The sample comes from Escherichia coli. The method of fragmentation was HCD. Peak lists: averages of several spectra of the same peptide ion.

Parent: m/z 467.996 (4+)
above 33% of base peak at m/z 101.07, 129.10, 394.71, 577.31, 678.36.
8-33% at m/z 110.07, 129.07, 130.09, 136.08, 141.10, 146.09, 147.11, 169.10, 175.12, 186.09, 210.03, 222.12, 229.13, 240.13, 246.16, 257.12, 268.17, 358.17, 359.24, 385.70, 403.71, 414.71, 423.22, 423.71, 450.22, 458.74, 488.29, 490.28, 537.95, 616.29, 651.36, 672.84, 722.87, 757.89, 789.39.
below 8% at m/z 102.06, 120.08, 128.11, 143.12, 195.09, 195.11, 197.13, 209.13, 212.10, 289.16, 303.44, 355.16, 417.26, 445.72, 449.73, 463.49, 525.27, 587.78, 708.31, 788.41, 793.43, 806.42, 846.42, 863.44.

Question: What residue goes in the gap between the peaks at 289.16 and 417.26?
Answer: The two peaks differ by 128.10; this matches lysine (K), residue mass 128.09.

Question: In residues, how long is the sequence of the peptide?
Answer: Length: 17 residues.

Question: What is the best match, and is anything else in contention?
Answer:
#1 EKPAVLGHDEAAYAKNR, 99%

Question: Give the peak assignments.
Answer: 102.06 -> a1 | 110.07 -> immonium H | 136.08 -> immonium Y | 169.10 -> b3-H2O++ | 175.12 -> y1 | 209.13 -> y3++ | 240.13 -> b2-H2O | 268.17 -> PAV internal | 289.16 -> y2 | 403.71 -> y15++++ | 417.26 -> y3 | 463.49 -> p-H2O++++ | 488.29 -> y4 | 537.95 -> y15+++ | 587.78 -> y10++ | 616.29 -> y11++ | 651.36 -> y5 | 672.84 -> y12++ | 757.89 -> y14++ | 793.43 -> y7 | 806.42 -> y15++